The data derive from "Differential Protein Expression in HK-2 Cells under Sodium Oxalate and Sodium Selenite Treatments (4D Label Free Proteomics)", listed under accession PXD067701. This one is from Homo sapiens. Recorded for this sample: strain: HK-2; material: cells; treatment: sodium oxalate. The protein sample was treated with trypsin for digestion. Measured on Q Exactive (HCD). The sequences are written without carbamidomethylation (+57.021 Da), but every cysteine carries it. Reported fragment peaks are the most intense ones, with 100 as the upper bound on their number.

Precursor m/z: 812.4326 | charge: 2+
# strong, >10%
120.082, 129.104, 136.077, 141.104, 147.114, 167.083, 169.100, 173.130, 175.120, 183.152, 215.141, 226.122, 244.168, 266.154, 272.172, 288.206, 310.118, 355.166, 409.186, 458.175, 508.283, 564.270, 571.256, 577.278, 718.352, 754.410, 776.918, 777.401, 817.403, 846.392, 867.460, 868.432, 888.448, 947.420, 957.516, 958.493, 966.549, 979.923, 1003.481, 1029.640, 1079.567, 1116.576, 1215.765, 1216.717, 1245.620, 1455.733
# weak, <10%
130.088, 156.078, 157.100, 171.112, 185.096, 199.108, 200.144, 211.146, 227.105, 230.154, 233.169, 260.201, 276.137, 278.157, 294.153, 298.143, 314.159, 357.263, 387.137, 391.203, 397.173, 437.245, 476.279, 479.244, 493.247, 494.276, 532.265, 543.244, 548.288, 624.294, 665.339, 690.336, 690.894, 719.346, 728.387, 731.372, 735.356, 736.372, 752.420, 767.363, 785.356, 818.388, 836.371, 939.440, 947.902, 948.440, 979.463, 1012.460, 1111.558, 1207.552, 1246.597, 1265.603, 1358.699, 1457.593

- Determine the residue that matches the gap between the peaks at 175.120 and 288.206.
  That is a gap of 113.086, so it matches leucine or isoleucine (L/I) (residue mass 113.084).

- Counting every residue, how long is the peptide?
  It has 14 residues.

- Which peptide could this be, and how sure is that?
  APPIELDAVWEDIR, 0.99

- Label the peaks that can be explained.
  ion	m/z
y12	1455.73
a2	141.10
y13++	776.92
y2	288.21
b2	169.10
y10	1245.62
y5	718.35
y7	888.45
y9	1116.58
y1	175.12
y8	1003.48
b3	266.15
b5	508.28
y11	1358.70
y12++	728.39
internal-PPIE	437.25
y4	532.27
y8-H2O++	493.25

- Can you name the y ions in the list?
  y1, y2, y4, y5, y7, y8, y9, y10, y11, y12 and y13.

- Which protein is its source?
  Pre-mRNA-processing factor 40 homolog A (PRPF40A, O75400), residues 758 to 771.

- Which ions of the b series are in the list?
  b2, b3 and b5.

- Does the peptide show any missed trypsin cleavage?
  None were missed.